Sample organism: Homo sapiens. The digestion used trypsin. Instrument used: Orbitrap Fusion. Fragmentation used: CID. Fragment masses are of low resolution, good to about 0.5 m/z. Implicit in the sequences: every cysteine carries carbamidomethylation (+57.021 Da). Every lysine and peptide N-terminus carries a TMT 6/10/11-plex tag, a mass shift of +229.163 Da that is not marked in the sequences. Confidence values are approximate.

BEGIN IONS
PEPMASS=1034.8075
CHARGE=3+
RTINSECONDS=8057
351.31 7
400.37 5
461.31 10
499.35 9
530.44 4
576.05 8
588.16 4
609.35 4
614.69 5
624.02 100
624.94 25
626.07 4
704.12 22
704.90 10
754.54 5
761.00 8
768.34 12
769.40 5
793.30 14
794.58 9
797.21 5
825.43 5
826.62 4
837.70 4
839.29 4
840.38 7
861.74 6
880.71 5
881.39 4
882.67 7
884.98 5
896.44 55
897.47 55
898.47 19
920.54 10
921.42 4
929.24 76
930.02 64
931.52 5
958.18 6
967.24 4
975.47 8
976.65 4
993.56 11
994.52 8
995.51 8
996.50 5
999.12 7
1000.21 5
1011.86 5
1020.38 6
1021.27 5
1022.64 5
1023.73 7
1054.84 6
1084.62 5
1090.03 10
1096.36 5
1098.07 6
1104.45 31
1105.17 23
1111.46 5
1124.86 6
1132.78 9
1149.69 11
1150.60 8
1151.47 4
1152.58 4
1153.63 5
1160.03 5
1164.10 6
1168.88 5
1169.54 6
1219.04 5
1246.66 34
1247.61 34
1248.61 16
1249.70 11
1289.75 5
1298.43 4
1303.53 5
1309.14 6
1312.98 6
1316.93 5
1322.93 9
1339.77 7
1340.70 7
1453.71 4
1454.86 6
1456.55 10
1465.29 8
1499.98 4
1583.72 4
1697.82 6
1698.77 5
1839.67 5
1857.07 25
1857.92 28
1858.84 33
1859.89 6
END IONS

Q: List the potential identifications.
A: GLVYMSICGENENCPPGVGACFGQTR
Estimated probability: 99%

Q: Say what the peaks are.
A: y4+ at 461.31, y6+ at 768.34, y7+ at 839.29, y8+ at 896.44, y9+ at 995.51, y11+ at 1149.69, y12+ at 1246.66, y12++ at 624.02, y13++ at 704.12, y14++ at 761.00, y15++ at 825.43, y16++ at 882.67, y18++ at 975.47, b2+ at 400.37, b3+ at 499.35, b5+ at 793.30, b6+ at 880.71, b7+ at 993.56, b8+ at 1153.63, b10+ at 1339.77, b11+ at 1453.71, b14+ at 1857.07, b14++ at 929.24, b18++ at 1104.45, b19++ at 1132.78, b21++ at 1247.61, y6+ isotope at 769.40, b7+ isotope at 994.52, y9+ isotope at 996.50, y11+ isotope at 1150.60, b10+ isotope at 1340.70, b14+ isotope at 1857.92

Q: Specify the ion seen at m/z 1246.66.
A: Identity of m/z 1246.66: y12+ - the last 12 residues (PPGVGACFGQTR), charge 1+.

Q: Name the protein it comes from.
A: Cation-independent mannose-6-phosphate receptor (IGF2R, P11717), residues 1546 to 1571.